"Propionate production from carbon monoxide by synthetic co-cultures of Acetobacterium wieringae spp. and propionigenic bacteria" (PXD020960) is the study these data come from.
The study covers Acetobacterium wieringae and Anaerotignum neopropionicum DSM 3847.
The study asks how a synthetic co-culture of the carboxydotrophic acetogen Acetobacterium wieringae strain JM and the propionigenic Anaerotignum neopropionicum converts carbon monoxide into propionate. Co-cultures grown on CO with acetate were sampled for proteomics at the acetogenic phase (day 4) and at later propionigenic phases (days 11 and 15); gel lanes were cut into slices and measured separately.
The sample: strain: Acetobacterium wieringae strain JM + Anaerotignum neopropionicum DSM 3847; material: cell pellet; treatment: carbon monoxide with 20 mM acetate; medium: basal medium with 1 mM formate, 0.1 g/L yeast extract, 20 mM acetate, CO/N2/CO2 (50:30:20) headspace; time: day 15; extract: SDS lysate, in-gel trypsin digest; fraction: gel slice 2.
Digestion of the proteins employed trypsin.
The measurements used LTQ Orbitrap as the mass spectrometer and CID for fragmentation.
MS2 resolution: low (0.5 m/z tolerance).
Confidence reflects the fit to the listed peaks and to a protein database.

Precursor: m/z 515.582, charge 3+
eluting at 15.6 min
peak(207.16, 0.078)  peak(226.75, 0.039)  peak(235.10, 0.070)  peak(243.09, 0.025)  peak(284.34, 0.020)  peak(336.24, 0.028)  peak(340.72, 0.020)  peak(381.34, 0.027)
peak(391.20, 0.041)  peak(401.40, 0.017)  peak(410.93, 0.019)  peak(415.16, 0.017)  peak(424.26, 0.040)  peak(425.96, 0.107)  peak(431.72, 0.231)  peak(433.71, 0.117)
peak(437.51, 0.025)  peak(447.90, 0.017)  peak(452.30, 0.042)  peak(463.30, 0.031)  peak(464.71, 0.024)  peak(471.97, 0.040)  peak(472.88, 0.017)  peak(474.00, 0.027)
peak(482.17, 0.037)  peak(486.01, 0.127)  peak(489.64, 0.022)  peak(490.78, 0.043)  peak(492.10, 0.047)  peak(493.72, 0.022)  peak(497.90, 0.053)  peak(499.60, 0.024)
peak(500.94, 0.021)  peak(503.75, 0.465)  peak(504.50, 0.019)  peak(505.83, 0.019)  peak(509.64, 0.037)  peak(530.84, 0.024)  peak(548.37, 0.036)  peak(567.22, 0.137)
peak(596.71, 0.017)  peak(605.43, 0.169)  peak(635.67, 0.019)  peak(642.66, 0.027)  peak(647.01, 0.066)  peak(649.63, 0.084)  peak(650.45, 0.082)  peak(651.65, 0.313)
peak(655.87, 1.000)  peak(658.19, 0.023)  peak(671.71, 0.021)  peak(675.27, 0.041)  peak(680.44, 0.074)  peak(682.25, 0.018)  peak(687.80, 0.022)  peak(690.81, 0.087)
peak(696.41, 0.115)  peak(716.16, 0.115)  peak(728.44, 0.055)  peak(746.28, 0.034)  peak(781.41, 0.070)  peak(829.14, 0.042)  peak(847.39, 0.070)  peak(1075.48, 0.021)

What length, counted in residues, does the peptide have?
14 amino acid residues.

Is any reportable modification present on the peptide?
None.

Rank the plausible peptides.
AYTNDQATLDAPHK
Confidence in the match: very strong, 99%
Other candidates: none in contention

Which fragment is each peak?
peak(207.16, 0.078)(a2)  peak(226.75, 0.039)(y4^2)  peak(235.10, 0.070)(b2)  peak(243.09, 0.025)(unassigned)  peak(284.34, 0.020)(unassigned)  peak(336.24, 0.028)(b3)  peak(340.72, 0.020)(unassigned)  peak(381.34, 0.027)(y3)
peak(391.20, 0.041)(y7^2)  peak(401.40, 0.017)(unassigned)  peak(410.93, 0.019)(unassigned)  peak(415.16, 0.017)(unassigned)  peak(424.26, 0.040)(unassigned)  peak(425.96, 0.107)(unassigned)  peak(431.72, 0.231)(y12-H2O^3)  peak(433.71, 0.117)(unassigned)
peak(437.51, 0.025)(unassigned)  peak(447.90, 0.017)(unassigned)  peak(452.30, 0.042)(y4)  peak(463.30, 0.031)(unassigned)  peak(464.71, 0.024)(unassigned)  peak(471.97, 0.040)(unassigned)  peak(472.88, 0.017)(unassigned)  peak(474.00, 0.027)(unassigned)
peak(482.17, 0.037)(unassigned)  peak(486.01, 0.127)(y13-H2O^3)  peak(489.64, 0.022)(unassigned)  peak(490.78, 0.043)(y9^2)  peak(492.10, 0.047)(unassigned)  peak(493.72, 0.022)(unassigned)  peak(497.90, 0.053)(unassigned)  peak(499.60, 0.024)(unassigned)
peak(500.94, 0.021)(unassigned)  peak(503.75, 0.465)(unassigned)  peak(504.50, 0.019)(unassigned)  peak(505.83, 0.019)(unassigned)  peak(509.64, 0.037)(unassigned)  peak(530.84, 0.024)(unassigned)  peak(548.37, 0.036)(y10^2)  peak(567.22, 0.137)(y5)
peak(596.71, 0.017)(unassigned)  peak(605.43, 0.169)(y11^2)  peak(635.67, 0.019)(unassigned)  peak(642.66, 0.027)(unassigned)  peak(647.01, 0.066)(unassigned)  peak(649.63, 0.084)(unassigned)  peak(650.45, 0.082)(unassigned)  peak(651.65, 0.313)(unassigned)
peak(655.87, 1.000)(y12^2)  peak(658.19, 0.023)(unassigned)  peak(671.71, 0.021)(unassigned)  peak(675.27, 0.041)(b6-H2O)  peak(680.44, 0.074)(y6)  peak(682.25, 0.018)(unassigned)  peak(687.80, 0.022)(unassigned)  peak(690.81, 0.087)(b13-H2O^2)
peak(696.41, 0.115)(unassigned)  peak(716.16, 0.115)(unassigned)  peak(728.44, 0.055)(unassigned)  peak(746.28, 0.034)(b7-H2O)  peak(781.41, 0.070)(y7)  peak(829.14, 0.042)(unassigned)  peak(847.39, 0.070)(b8-H2O)  peak(1075.48, 0.021)(b10-H2O)